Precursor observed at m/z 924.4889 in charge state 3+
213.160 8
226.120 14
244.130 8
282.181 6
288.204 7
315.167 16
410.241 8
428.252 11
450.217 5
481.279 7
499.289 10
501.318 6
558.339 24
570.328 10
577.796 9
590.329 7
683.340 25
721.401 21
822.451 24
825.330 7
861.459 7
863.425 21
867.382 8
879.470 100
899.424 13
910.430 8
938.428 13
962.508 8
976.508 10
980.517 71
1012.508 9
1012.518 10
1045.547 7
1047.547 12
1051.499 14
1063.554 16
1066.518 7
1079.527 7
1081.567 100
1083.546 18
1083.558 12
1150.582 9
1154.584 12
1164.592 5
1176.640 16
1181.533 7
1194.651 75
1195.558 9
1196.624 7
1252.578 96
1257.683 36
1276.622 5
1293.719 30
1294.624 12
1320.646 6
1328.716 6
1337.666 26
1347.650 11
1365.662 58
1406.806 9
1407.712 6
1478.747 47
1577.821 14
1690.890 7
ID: ATAALAAAC(cam)HQEGLLVLTTGTYGNVLR [almost certain]
Molecular formula: C120H199N35O38S
Precursor error: +0.5 ppm
Cleavages seen: 19 of 26
Species: Streptomyces rimosus
Fragment assignments: 213.160: internal LV, 226.120: b3-H2O, 244.130: b3, 288.204: y2, 315.167: b4, 410.241: b5-H2O, 428.252: b5, 481.279: b6-H2O, 499.289: b6, 501.318: y4, 558.339: y5, 570.328: b7, 683.340: b14++, 721.401: y6, 822.451: y7, 861.459: y8-H2O, 879.470: y8, 962.508: y9-H2O, 980.517: y9, 1063.554: y10-H2O, 1066.518: b11, 1081.567: y10, 1176.640: y11-H2O, 1194.651: y11, 1195.558: b12, 1252.578: b13, 1293.719: y12, 1337.666: a14, 1347.650: b14-H2O, 1365.662: b14, 1406.806: y13, 1478.747: b15, 1577.821: b16, 1690.890: b17

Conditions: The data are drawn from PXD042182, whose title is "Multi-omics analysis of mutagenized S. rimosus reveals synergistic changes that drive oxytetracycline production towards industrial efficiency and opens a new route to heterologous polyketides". The origin of the sample is Streptomyces rimosus subsp. rimosus. Sample details: material: cells. The proteins had been digested by trypsin. Spectra were acquired on Q Exactive HF. The peak lists were processed by MaxQuant, which moves fragments of known charge to their 1+ m/z.